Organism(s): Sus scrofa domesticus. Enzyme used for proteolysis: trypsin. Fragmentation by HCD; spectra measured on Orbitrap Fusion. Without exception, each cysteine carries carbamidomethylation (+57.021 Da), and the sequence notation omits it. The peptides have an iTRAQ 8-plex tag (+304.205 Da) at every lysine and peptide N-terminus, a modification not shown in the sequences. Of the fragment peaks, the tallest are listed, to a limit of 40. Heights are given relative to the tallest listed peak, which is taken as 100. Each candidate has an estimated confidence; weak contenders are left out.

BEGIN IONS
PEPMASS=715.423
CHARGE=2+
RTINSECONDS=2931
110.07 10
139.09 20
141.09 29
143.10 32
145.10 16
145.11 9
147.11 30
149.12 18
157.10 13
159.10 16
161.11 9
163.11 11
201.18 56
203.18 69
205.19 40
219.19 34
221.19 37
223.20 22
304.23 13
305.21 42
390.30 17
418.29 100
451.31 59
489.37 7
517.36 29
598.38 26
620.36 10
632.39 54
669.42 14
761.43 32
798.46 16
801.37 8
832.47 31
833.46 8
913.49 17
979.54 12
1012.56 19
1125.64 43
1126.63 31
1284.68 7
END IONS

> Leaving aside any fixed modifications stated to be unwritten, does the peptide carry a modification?
No modifications to list.

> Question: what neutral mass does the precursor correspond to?
The calculation (m/z − 1.00728) × 2 returns 1428.831 Da.

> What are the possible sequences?
1) LVDEAFK 99%

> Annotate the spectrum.
390.30 [a1], 418.29 [b1], 451.31 [y1], 489.37 [a2], 517.36 [b2], 598.38 [y2], 632.39 [b3], 669.42 [y3], 761.43 [b4], 798.46 [y4], 832.47 [b5], 913.49 [y5], 979.54 [b6], 1012.56 [y6]

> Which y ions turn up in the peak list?
y1, y2, y3, y4, y5 and y6.

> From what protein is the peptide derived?
Myomesin-1 (MYOM1, A0A480KXA1), residues 1411 to 1417 (other genes whose proteins hold it: 4).

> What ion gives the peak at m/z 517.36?
Peak at m/z 517.36, assigned b2: the first 2 residues (LV), charge 1+.